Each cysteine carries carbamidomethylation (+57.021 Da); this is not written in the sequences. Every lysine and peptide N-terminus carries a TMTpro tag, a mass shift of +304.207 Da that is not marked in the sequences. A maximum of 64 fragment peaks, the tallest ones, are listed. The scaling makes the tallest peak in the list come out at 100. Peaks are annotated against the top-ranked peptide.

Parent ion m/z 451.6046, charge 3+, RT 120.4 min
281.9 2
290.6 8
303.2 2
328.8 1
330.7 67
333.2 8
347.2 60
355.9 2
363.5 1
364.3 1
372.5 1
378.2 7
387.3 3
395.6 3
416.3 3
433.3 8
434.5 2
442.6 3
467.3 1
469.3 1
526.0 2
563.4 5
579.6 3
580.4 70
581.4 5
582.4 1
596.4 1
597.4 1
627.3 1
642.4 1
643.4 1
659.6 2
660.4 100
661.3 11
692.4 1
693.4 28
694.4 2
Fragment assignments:
y3: 416.3
y5: 660.4
y5^2+: 330.7
b1: 433.3
b2: 580.4
b3: 693.4
b3^2+: 347.2
b6^2+: 526.0
b1 13C: 434.5
b2 13C: 581.4
y5 13C: 661.3
b3 13C: 694.4
Leading candidate: QFLPFLQR - very strong, 99%
PTMs: only the fixed ones
Monoisotopic mass: 1351.7937 Da
Intensity explained: 85%
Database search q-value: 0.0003
Order not shown by the fragments: P4-F5, Q7-R8

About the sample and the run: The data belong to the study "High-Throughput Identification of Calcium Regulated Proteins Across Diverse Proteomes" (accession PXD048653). Sample origin: Homo sapiens. Sample details: strain: HEK293T; material: cell lysate, soluble fraction after heating; treatment: thermal gradient 42-62 °C (PISA); fraction: 3. Proteins were proteolysed with trypsin. Acquired on Orbitrap Eclipse with CID. Fragments were measured at unit resolution, so match them within 0.5 m/z.